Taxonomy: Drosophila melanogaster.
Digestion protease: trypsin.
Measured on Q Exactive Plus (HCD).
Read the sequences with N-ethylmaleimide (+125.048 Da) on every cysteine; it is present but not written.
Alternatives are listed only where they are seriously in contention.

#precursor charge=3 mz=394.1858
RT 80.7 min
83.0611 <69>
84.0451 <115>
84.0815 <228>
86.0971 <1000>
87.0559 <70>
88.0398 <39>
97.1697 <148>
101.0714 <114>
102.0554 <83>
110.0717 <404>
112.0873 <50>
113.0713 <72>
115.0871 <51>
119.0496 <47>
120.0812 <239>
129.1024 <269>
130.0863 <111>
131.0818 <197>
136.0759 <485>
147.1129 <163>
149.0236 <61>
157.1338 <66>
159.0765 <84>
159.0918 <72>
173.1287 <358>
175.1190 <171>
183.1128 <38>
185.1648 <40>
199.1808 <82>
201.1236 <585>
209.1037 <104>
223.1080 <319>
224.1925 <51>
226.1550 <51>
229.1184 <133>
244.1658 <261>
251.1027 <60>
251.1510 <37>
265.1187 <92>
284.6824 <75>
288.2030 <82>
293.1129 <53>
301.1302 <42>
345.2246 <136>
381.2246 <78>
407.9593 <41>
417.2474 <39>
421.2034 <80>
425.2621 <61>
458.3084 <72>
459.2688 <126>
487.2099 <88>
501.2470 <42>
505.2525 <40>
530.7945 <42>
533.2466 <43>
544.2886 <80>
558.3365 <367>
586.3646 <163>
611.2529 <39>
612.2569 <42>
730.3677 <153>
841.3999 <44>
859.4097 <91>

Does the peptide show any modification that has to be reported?
No.

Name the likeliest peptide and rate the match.
ASYEWYHPK - 99%

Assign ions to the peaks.
84.0451 -> imm. E-H2O | 84.0815 -> imm. K-NH3 | 102.0554 -> imm. E | 110.0717 -> imm. H | 129.1024 -> y1-H2O | 130.0863 -> y1-NH3 | 131.0818 -> a2 | 136.0759 -> imm. Y | 147.1129 -> y1 | 159.0765 -> b2 | 159.0918 -> imm. W | 226.1550 -> y2-H2O | 244.1658 -> y2 | 381.2246 -> y3 | 421.2034 -> y6-H2O 2+ | 487.2099 -> WYH internal | 544.2886 -> y4 | 730.3677 -> y5 | 841.3999 -> y6-H2O | 859.4097 -> y6

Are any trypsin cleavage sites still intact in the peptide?
It has none.

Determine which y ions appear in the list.
y1, y2, y3, y4, y5 and y6.